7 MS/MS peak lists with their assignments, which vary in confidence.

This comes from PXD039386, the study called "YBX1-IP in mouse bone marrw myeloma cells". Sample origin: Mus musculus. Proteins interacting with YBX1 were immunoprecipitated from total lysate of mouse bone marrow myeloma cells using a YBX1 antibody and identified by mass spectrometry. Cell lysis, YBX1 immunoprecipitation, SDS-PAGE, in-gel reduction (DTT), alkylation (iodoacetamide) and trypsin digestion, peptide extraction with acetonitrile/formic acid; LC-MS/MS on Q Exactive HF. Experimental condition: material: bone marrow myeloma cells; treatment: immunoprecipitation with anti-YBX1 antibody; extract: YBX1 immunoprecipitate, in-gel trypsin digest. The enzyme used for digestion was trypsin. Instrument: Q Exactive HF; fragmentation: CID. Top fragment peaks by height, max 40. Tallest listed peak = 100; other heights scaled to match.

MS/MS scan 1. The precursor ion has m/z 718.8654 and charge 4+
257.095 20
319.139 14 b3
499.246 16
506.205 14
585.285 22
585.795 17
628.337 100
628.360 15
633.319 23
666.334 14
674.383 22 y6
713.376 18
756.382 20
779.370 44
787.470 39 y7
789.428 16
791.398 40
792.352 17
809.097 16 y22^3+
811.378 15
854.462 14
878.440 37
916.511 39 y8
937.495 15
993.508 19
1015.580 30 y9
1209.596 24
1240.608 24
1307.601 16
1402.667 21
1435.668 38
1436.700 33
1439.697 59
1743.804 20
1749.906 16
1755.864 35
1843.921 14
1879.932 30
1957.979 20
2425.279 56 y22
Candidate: NGFEPASLK(+57.02)EEVGEEAIVELVENGKK [10%] or NGFEPASLKE(+57.02)EVGEEAIVELVENGKK [5%] or NGFEPASLKEE(+57.02)VGEEAIVELVENGKK [5%] or NGFEPASLKEEVGEE(+57.02)AIVELVENGKK [5%]
These differ only in where the modification sits.

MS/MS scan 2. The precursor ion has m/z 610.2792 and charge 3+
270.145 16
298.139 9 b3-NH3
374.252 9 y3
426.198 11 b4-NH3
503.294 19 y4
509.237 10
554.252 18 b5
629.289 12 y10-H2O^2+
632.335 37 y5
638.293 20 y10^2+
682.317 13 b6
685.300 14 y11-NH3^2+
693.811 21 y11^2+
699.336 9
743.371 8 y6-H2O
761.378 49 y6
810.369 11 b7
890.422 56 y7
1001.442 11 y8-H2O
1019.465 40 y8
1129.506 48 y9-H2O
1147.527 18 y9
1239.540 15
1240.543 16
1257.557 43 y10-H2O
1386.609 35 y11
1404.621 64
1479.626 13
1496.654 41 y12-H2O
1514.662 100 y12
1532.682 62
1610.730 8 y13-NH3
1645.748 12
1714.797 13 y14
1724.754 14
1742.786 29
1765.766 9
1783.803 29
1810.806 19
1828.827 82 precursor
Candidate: NSLQE(-18.01)QQEEEEEARK [55%]

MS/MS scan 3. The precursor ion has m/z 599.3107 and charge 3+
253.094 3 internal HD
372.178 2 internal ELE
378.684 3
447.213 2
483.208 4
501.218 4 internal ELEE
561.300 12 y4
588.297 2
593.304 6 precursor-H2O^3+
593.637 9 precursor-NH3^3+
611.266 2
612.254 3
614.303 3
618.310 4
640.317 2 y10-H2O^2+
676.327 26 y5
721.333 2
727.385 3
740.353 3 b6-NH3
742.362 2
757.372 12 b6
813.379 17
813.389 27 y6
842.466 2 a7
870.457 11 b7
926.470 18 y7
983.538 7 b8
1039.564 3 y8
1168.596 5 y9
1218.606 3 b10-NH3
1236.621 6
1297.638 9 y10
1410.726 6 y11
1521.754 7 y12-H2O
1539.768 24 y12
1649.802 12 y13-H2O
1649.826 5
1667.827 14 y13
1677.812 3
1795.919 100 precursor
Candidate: KQELEEILHDLE(+57.02)SR [70%]

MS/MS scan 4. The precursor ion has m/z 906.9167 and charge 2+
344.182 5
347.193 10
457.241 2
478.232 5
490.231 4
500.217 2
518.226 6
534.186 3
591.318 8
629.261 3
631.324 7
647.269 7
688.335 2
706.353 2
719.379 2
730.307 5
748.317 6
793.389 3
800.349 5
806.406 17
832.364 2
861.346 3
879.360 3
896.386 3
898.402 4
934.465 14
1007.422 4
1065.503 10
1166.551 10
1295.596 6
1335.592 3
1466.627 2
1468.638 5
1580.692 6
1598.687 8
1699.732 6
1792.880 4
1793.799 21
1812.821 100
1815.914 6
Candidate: no confident match

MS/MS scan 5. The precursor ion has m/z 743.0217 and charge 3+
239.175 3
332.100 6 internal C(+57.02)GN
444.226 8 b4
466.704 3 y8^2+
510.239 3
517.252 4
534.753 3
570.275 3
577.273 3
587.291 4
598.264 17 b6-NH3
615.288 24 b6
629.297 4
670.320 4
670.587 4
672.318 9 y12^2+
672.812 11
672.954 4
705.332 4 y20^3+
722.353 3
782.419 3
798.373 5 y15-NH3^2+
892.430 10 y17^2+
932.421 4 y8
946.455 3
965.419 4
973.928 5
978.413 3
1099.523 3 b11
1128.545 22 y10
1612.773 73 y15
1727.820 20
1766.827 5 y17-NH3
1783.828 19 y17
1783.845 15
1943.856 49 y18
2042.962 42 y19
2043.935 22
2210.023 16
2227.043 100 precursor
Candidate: LAVC(+57.02)GNPATSQPVTSSNH(+57.02)SSR [35%]

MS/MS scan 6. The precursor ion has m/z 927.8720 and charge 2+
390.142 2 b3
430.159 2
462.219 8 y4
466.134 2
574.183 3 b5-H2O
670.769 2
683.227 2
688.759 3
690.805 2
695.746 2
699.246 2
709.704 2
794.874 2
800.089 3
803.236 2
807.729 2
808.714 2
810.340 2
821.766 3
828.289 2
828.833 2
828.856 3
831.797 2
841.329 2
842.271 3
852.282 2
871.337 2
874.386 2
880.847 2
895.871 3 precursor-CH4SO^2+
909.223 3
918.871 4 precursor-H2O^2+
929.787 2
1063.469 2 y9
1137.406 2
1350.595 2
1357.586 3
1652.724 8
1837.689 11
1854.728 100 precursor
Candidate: M(+15.99)QNDSAENE(+57.02)TAEGEEK [10%] or M(+15.99)QNDSAENETAE(+57.02)GEEK [10%] or M(+15.99)QNDSAE(+57.02)NETAEGEEK [5%]
These differ only in where the modification sits.

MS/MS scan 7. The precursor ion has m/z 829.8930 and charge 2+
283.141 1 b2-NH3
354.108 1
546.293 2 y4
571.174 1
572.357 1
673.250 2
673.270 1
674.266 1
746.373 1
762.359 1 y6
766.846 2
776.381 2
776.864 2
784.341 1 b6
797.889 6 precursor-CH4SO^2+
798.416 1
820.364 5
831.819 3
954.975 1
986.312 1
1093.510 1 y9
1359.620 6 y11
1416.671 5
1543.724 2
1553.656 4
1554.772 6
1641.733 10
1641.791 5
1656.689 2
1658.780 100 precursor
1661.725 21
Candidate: NK(+57.02)HEAM(+15.99)ITDLEER [20%] or (+57.02)-NKHEAM(+15.99)ITDLEER [20%]
These differ only in where the modification sits.